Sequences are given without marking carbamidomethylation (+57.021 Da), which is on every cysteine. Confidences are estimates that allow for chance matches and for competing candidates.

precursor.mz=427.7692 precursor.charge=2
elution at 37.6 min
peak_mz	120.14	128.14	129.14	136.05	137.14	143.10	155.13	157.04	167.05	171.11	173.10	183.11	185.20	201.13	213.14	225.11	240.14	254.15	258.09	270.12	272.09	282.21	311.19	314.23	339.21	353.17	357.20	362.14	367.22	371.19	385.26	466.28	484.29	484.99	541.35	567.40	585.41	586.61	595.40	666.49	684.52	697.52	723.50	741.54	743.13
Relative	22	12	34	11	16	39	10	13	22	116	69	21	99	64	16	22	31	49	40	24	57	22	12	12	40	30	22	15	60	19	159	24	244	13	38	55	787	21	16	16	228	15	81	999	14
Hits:
  IGVTVLSR(+10.01)	fair
  LGVTVLSR(+10.01)	speculative
Measured neutral mass: 853.524 Da
Ions assigned, taking the likeliest candidate:
185.20  y1
272.09  y2
385.26  y3
484.29  y4
585.41  y5
684.52  y6
741.54  y7
171.11  b2
270.12  b3
167.05  y1-18
254.15  y2-18
367.22  y3-18
466.28  y4-18
567.40  y5-18
723.50  y7-18
353.17  b4-18
143.10  a2
586.61  y5 iso1

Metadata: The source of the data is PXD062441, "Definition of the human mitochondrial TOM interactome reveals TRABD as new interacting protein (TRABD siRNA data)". The sample was taken from Homo sapiens. SILAC-labelled HEK293 Flp-In T-REx cells, siRNA knockdown for 72 h, equal lysate amounts mixed, urea lysis, reduction/alkylation, tryptic in-solution digestion; Vanquish Neo UHPLC coupled to Orbitrap Ascend Tribrid. Sample details: strain: HEK293 Flp-In T-REx; material: whole cell lysate; medium: SILAC DMEM high glucose with 10% dialyzed FBS; time: 72 h after siRNA transfection; silac mix: TRABD siRNA versus non-targeting siRNA. The proteins had been digested by trypsin. These are HCD spectra acquired on Orbitrap Ascend. MS2 resolution: low (0.5 m/z tolerance).